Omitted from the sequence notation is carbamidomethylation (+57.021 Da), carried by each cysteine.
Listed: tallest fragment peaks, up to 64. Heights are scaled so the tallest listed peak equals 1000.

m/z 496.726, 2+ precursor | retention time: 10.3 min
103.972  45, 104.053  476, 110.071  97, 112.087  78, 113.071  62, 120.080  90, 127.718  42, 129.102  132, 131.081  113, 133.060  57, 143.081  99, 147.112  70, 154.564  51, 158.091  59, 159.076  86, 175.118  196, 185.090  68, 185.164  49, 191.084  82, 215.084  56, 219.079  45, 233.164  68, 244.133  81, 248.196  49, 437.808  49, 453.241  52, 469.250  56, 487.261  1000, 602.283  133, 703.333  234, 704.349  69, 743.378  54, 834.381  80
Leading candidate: ASMTDPSQR
Reliability: 0.99
Modified residues: none; Share of listed intensity explained: 70%; Cleavages seen: 5 of 8; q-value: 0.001; Protein match: Fanconi anemia group A protein (FANCA, O15360); Position in protein: 662-670; Neutral mass: 991.437 Da
Matched peaks:
| m/z | ion |
|---|---|
| 487.261 | y4 |
| 104.053 | imm. M |
| 703.333 | y6 |
| 175.118 | y1 |
| 602.283 | y5 |
| 131.081 | a2 |
| 159.076 | b2 |
| 191.084 | int(SM-CO) |
| 244.133 | y4^2+ |
| 834.381 | y7 |
| 112.087 | imm. R-NH3 |
| 185.090 | int(PS) |
| 158.091 | y1-NH3 |
| 469.250 | y4-H2O |
| 219.079 | int(SM) |

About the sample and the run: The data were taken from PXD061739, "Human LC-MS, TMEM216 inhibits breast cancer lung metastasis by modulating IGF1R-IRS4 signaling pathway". The material is from Homo sapiens. Conditions of this sample: strain: 293FT; material: cells; genotype: Flag-TMEM216 expression; treatment: Flag pull-down, bait TMEM216; extract: anti-Flag affinity eluate, SDS-PAGE gel band. Protease for the digest: trypsin. Which instrument and fragmentation? Q Exactive and HCD.